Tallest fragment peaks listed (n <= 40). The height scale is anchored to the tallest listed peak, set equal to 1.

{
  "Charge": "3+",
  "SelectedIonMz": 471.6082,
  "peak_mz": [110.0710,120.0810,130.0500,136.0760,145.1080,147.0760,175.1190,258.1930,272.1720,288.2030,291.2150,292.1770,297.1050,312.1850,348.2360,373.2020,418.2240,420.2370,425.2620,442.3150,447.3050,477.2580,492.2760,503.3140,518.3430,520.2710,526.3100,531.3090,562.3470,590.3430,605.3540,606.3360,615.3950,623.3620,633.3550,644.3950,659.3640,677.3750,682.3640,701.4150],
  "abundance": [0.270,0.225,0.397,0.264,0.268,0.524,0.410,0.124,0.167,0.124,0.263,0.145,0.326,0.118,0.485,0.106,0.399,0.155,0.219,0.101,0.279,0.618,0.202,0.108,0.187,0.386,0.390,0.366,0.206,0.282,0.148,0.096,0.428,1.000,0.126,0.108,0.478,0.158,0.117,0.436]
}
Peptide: (itraq4)-FQGLSLPTHLR
Reliability: confident
Alternatives: none
Modified residues: an iTRAQ 4-plex tag on the N-terminus; Elemental formula: C62[13C]3H105N18[15N]O16; Explained intensity: 47%; Cleavages seen: 10 of 10; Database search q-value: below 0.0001; Protein: Large ribosomal subunit protein mL39 (Mrpl39, Q9JKF7); Protein's organism: Mus musculus; Measured neutral mass: 1411.803 Da; Residues the ladder does not order: none
Peak identities: y5 623.3620, b3 477.2580, b5-H2O 659.3640, y1 175.1190, y4 526.3100, b4 590.3430, immonium H 110.0710, cleaved tag 145.1080, immonium F 120.0810, y3 425.2620, a4 562.3470, b5 677.3750, b2 420.2370, y5-H2O 605.3540, b1 292.1770, y2 288.2030, y5^2 312.1850, y5-NH3 606.3360

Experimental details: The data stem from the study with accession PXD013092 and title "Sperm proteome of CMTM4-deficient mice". The sample analysed here came from Mus musculus. Conditions of this sample: material: sperm; itraq mix: Cmtm4 knockout and wild type. enzyme=trypsin. The measurements were made on Q Exactive.